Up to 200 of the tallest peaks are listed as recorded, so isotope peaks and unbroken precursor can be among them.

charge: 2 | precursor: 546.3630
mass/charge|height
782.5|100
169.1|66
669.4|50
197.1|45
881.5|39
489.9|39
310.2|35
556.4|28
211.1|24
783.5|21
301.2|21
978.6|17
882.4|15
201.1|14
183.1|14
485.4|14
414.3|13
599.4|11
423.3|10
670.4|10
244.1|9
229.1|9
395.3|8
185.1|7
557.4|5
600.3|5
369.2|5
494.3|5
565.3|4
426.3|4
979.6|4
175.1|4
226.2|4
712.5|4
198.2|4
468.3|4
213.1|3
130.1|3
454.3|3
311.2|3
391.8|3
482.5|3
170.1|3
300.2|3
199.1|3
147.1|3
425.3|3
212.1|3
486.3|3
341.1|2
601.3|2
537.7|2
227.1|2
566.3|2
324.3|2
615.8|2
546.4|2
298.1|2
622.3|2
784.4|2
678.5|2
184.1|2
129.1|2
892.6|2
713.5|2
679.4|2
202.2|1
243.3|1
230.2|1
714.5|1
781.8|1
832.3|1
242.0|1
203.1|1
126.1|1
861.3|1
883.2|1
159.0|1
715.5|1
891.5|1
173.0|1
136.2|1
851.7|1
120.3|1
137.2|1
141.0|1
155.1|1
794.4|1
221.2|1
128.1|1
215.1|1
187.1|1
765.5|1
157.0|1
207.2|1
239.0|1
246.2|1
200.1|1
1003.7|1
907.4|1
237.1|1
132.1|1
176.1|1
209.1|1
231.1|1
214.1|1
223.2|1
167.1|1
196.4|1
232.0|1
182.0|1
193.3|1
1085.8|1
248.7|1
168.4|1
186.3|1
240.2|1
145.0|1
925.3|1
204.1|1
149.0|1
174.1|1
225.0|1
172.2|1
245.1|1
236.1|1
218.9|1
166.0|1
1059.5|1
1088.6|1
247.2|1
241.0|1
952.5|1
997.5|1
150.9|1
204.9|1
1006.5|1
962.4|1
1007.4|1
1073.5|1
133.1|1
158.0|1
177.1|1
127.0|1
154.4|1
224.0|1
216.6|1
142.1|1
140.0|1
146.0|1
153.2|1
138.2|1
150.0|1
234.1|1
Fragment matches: y1 +K (147.1) | y2 +P (244.1) | y3 +G (301.2) | y4 +L (414.3) | y5 +A (485.4) | y6 +A (556.4) | y7 +L (669.4) | y8 +L (782.5) | y8^2+ (391.8) | y9 +V (881.5) | y10 +P (978.6) | y10^2+ (489.9) | b2 +IP (211.1) | b3 +V (310.2) | b4 +L (423.3) | y1-17 (130.1) | y2-18 (226.2) | y5-17 (468.3) | a2 (183.1) | a4 (395.3) | y5 isotope (486.3) | y6 isotope (557.4) | y7 isotope (670.4) | y8 isotope (783.5) | y9 isotope (882.4) | y10 isotope (979.6)
Hits: {"IPVLLAALGPK": "high"}
Mods: none | Molecular formula: C53H94N12O12 | Explained intensity: 62% | Cleavages seen: 10 of 10 | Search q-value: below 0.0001 | Protein: Luciferase-like oxidoreductase (MSMEI_6425, I7GFZ2) | Location: 164-174 | Organism: Mycolicibacterium smegmatis | Residues whose order the peaks leave open: none

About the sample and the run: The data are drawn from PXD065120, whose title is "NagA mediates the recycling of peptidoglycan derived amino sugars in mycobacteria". Species sampled: Mycolicibacterium smegmatis. Experimental condition: material: whole cells; medium: Middlebrook 7H9; time: mid-exponential phase (OD600 0.8); genotype: nagA deletion mutant. Digestion enzyme: trypsin. Data acquired on Orbitrap Fusion. Fragment masses are of low resolution, good to about 0.5 m/z.